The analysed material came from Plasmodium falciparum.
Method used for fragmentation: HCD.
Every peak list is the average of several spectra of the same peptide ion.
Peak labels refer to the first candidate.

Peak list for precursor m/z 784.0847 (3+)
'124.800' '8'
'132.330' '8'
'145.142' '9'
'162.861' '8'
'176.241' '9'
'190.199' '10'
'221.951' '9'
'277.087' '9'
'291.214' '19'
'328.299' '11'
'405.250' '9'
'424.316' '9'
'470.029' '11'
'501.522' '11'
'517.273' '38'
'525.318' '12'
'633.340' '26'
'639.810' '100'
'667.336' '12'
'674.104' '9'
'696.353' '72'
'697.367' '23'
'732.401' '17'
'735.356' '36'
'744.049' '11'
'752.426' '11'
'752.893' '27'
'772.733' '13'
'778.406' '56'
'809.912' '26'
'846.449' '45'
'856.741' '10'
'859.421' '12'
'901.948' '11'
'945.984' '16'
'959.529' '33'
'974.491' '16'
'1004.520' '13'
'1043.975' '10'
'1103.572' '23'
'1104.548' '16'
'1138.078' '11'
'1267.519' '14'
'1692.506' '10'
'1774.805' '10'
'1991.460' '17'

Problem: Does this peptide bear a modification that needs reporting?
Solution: Reportable modification: yes; an iTRAQ 4-plex tag on the N-terminus, an iTRAQ 4-plex tag on K5 and an iTRAQ 4-plex tag on K17.

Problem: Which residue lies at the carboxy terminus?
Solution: Lysine, symbol K.

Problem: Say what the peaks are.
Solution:
mz,ion
291.214,y1
405.250,y2
633.340,y4
732.401,y5
846.449,y6
959.529,y7
945.984,y14 2+
517.273,b4
639.810,b9 2+
696.353,b10 2+
752.893,b11 2+
809.912,b12 2+
778.406,p-NH3 3+

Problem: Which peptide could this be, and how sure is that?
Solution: [+144.1021]-TVDGK[+144.1021]EDMNILNVNNNK[+144.1021]
P(correct): 0.99

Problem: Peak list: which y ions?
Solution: y1, y2, y4, y5, y6, y7 and y14.

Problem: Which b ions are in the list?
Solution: b4, b9, b10, b11 and b12.

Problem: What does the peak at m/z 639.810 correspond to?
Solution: m/z 639.810 represents b9 2+, namely the first 9 residues (TVDGKEDMN), charge 2+.